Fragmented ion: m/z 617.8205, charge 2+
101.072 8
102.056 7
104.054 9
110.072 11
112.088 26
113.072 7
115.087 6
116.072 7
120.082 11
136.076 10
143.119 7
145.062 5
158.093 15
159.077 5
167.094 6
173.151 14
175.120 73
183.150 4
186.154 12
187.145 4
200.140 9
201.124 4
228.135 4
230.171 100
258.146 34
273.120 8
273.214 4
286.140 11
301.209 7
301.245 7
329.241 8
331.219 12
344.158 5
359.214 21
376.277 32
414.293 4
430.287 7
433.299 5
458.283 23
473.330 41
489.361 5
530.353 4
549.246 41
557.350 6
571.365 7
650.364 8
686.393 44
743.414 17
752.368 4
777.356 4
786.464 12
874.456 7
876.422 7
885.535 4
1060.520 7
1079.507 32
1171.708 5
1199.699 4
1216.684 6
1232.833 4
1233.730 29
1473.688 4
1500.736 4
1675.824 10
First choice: [TMT6plex]-Q[Deamidated]VIDGMADR (99%)
Chemical formula: C48[13C]4H88N13[15N]O18S
Theoretical neutral mass: 1233.6226 Da
Matched intensity: 51%
Bond coverage: 7 of 8
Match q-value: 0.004
Taxon: Cupriavidus necator
Assigned peaks: 104.054 is imm. M; 112.088 is imm. R-NH3; 158.093 is y1-NH3+; 175.120 is y1+; 230.171 is intact tag; 273.120 is y2-NH3+; 286.140 is internal IDG; 331.219 is a1+; 344.158 is y3-NH3+; 359.214 is b1+; 430.287 is a2+; 458.283 is b2+; 549.246 is y5+; 571.365 is b3+; 686.393 is b4+; 743.414 is b5+; 777.356 is y7+; 874.456 is b6+; 876.422 is y8+; 1060.520 is b8+

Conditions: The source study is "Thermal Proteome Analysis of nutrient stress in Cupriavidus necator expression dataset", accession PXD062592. The sample is from Cupriavidus necator H16. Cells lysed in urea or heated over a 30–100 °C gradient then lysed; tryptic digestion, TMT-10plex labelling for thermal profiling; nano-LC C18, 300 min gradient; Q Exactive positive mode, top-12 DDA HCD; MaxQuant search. Sample details: strain: H16; material: cells. The proteins underwent trypsin digestion. The spectra were recorded on Q Exactive. The peak lists were processed by MaxQuant, which moves fragments of known charge to their 1+ m/z.